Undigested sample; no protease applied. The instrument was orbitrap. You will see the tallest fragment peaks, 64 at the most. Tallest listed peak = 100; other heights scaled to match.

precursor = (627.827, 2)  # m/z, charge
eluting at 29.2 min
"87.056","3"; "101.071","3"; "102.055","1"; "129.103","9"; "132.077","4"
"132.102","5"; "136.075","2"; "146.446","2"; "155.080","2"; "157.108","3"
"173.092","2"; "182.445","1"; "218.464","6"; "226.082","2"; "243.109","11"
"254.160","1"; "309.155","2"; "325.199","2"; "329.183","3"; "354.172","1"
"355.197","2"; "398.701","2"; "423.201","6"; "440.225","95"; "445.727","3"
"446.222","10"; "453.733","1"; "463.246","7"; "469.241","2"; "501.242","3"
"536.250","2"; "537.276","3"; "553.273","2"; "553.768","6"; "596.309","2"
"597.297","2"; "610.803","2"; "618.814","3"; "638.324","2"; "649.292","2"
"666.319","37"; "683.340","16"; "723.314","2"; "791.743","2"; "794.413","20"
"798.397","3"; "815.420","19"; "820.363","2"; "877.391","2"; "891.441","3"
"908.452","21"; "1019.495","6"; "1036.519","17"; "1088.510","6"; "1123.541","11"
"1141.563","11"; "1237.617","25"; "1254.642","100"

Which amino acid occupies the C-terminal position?
Leucine or isoleucine [L/I].

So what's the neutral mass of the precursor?
1253.639 Da; that is (m/z − 1.00728) times 2.

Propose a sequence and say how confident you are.
RPADPEKNQSL (0.99)

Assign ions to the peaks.
precursor = 1254.642, b4 = 440.225, b6 = 666.319, b8 = 908.452, b7 = 794.413, y7 = 815.420, b9 = 1036.519, b10 = 1123.541, internal-NQ = 243.109, b8-NH3^2+ = 446.222, b10-NH3^2+ = 553.768, b4-NH3 = 423.201, b9-NH3 = 1019.495, y1 = 132.102, y9^2+ = 501.242, y3-H2O = 329.183, b8-H2O^2+ = 445.727, y7-NH3 = 798.397, precursor-H2O^2+ = 618.814, b5 = 537.276, Imm-N = 87.056, Imm-Q = 101.071, b8-NH3 = 891.441, b3 = 325.199, internal-PEKN = 469.241, a6 = 638.324, b10-H2O^2+ = 553.273, internal-PEKNQ = 597.297, internal-PEK = 355.197, b6-NH3 = 649.292, b2 = 254.160, Imm-E = 102.055

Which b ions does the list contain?
b2, b3, b4, b5, b6, b7, b8, b9 and b10.